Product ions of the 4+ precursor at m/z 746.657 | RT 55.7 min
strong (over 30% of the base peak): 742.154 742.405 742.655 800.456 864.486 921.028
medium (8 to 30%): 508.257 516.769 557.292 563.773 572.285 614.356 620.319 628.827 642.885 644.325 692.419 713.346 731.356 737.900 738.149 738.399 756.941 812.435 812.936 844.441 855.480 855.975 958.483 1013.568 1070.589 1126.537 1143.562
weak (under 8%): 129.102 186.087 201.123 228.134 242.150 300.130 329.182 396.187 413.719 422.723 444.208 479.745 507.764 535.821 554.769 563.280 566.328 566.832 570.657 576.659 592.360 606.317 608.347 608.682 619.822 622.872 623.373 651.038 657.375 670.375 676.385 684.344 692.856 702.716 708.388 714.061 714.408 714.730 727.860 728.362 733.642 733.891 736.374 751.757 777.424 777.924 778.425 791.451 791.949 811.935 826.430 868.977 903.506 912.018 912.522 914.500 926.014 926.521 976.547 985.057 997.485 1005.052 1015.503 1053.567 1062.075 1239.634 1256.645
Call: KAEDLSSLNGQLQSEVTLLRNEVAQLK 0.99
Mods: none | Molecular formula: C127H219N37O45 | Monoisotopic mass: 2982.5986 Da | Intensity explained: 82% | Cleavages seen: 16 of 26 | Measured neutral mass: 2982.599 Da
Ions assigned: 129.102 = y1-H2O | 186.087 = internal GQ | 201.123 = internal LS | 228.134 = internal LN | 242.150 = internal QL | 300.130 = internal NGQ | 329.182 = b3 | 413.719 = b8-H2O++ | 422.723 = b8++ | 444.208 = b4 | 479.745 = b9++ | 508.257 = b10++ | 535.821 = y9++ | 557.292 = b5 | 563.280 = b11-H2O++ | 563.773 = b11-NH3++ | 572.285 = b11++ | 576.659 = y15+++ | 592.360 = y10++ | 614.356 = y16+++ | 619.822 = b12-H2O++ | 620.319 = b12-NH3++ | 628.827 = b12++ | 642.885 = y11++ | 644.325 = b6 | 670.375 = y6-NH3 | 684.344 = b13-NH3++ | 692.419 = y12++ | 692.856 = b13++ | 713.346 = b7-H2O | 714.061 = y19+++ | 727.860 = b14-NH3++ | 728.362 = b14-NH3++ isotope | 731.356 = b7 | 736.374 = b14++ | 742.154 = p-H2O++++ | 742.405 = p-NH3++++ | 742.655 = p-NH3++++ isotope | 751.757 = y20+++ | 756.941 = y13++ | 791.451 = y14-H2O++ | 791.949 = y14-NH3++ | 800.456 = y14++ | 826.430 = b8-H2O | 844.441 = b8 | 855.480 = y15-H2O++ | 855.975 = y15-NH3++ | 864.486 = y15++ | 912.018 = y16-H2O++ | 912.522 = y16-NH3++ | 921.028 = y16++ | 958.483 = b9 | 976.547 = y17-NH3++ | 985.057 = y17++ | 997.485 = b10-H2O | 1005.052 = y18-NH3++ | 1013.568 = y18++ | 1015.503 = b10 | 1062.075 = y19-NH3++ | 1070.589 = y19++ | 1126.537 = b11-NH3 | 1143.562 = b11 | 1256.645 = b12

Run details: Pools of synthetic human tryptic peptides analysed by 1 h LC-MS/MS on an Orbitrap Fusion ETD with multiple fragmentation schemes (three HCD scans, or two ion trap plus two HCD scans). The sample: run type: standard. MS2 fragmentation method: HCD. Material: synthetic peptides.